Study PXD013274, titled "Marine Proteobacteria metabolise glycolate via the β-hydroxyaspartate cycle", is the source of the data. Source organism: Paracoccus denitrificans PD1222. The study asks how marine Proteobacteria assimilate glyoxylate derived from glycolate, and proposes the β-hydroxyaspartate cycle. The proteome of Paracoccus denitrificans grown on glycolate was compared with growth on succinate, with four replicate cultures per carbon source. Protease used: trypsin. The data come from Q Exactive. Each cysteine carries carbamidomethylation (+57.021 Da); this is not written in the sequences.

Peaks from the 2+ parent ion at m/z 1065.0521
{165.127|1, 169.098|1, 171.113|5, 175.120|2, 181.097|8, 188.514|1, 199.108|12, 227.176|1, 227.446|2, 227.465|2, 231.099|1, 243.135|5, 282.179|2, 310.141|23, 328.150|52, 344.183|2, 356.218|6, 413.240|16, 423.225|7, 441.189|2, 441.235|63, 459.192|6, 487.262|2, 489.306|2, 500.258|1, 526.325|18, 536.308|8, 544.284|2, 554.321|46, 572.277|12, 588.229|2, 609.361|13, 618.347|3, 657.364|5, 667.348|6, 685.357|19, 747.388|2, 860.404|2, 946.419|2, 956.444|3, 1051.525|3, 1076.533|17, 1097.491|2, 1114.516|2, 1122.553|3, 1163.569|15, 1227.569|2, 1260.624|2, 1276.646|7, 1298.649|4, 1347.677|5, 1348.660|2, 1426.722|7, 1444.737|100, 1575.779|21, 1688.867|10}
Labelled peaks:
| m/z | ion |
|---|---|
| 169.10 | internal-PA |
| 171.11 | a2+ |
| 181.10 | b2-H2O+ |
| 199.11 | b2+ |
| 227.18 | internal-IL |
| 231.10 | internal-TE |
| 243.14 | internal-EI |
| 310.14 | b3-H2O+ |
| 328.15 | b3+ |
| 344.18 | internal-TEI |
| 356.22 | internal-EIL |
| 413.24 | a4+ |
| 423.23 | b4-H2O+ |
| 441.24 | b4+ |
| 459.19 | internal-PTME |
| 487.26 | internal-EILM |
| 489.31 | y5+ |
| 526.33 | a5+ |
| 536.31 | b5-H2O+ |
| 554.32 | b5+ |
| 618.35 | y6+ |
| 657.36 | a6+ |
| 667.35 | b6-H2O+ |
| 685.36 | b6+ |
| 747.39 | y7+ |
| 1076.53 | y10+ |
| 1163.57 | y11+ |
| 1276.65 | y12+ |
| 1347.68 | y13+ |
| 1426.72 | y14-H2O+ |
| 1444.74 | y14+ |
| 1575.78 | y15+ |
| 1688.87 | y16+ |
Best match: PTEILMPALSPTMEEGTLAK
Certainty: 0.99
Not ruled out: none
Mods: none
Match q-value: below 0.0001
Source protein: Acetyltransferase component of pyruvate dehydrogenase complex (Pden_3890, A1B8W2)
Residues: 2-21
Measured neutral mass: 2128.090 Da
Order taken from the database: P1-T2, P11-M13, G16-K20